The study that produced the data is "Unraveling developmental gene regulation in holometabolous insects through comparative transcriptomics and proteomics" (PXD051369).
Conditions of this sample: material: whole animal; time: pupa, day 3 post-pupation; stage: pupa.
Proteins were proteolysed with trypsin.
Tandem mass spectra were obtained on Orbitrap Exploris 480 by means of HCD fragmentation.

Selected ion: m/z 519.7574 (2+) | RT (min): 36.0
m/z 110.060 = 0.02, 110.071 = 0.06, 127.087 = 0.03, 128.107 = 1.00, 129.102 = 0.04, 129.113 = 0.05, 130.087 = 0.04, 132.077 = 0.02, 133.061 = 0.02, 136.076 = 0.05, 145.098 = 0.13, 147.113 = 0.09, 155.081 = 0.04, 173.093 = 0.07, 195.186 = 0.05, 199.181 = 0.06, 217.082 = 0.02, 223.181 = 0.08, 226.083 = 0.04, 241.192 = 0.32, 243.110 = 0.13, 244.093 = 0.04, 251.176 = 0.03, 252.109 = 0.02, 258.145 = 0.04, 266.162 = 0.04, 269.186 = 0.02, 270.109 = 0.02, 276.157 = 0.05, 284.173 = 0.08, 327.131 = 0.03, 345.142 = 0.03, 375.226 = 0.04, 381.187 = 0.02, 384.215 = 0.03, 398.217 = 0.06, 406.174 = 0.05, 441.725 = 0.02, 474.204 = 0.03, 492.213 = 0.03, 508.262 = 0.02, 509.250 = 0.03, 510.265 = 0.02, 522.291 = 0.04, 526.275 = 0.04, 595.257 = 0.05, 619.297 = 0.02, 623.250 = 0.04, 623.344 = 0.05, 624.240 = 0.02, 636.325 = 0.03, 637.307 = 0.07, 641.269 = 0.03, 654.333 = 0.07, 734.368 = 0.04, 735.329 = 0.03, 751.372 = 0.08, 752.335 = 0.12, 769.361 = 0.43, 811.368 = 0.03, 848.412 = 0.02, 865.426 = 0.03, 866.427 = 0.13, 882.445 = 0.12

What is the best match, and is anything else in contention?
ATDQTFVEK
Est. probability: 0.99

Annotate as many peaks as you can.
y1-H2O (129.102), y1-NH3 (130.087), a2 (145.098), y1 (147.113), b2-H2O (155.081), b2 (173.093), y2-H2O (258.145), b3-H2O (270.109), y2 (276.157), y3 (375.226), y4 (522.291), y5 (623.344), y6-NH3 (734.368), y7-H2O (848.412), y7 (866.427)